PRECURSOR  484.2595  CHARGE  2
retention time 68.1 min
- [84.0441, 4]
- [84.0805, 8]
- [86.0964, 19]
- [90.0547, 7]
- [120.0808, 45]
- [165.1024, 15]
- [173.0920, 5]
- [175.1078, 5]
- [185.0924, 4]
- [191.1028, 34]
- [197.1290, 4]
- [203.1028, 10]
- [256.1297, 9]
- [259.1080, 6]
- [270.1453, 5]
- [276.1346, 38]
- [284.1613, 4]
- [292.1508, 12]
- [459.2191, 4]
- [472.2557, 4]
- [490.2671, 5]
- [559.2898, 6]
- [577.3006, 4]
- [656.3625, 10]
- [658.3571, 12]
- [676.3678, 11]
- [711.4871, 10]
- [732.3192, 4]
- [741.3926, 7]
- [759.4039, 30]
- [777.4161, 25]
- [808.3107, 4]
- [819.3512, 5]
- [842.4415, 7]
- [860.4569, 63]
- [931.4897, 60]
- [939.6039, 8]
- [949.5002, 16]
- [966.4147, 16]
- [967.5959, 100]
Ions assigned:
y1 +A 90.0547
y2 +T 191.1028
y3 +T 292.1508
b2 +FQ 276.1346
b4 +IT 490.2671
b5 +S 577.3006
b6 +V 676.3678
b7 +T 777.4161
y2-18 173.0920
b2-17 259.1080
b4-18 472.2557
b5-18 559.2898
b6-18 658.3571
b7-18 759.4039
b8-18 860.4569
int(TT-28) 175.1078
int(TT-18) 185.0924
int(TT) 203.1028
immonium Q-17 84.0441
immonium L/I 86.0964
immonium F 120.0808
Hits:
1. FQITSVTTA [0.99]
Mass error: +2.3 ppm
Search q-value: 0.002
Residues the ladder does not order: F1-Q2, I3-T4

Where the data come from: The sample was prepared from Homo sapiens. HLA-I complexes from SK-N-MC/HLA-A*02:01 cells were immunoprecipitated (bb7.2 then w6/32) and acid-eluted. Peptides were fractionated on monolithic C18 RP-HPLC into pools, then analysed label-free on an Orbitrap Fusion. Sample details: run type: fraction series; strain: SK-N-MC expressing HLA-A*02:01; material: cells; health: Ewing sarcoma; treatment: untreated; extract: HLA class I peptides (bb7.2 immunoprecipitation); fraction: 8. Take into account that no protease digestion was applied to these peptides. What were the spectra measured on? Orbitrap Fusion.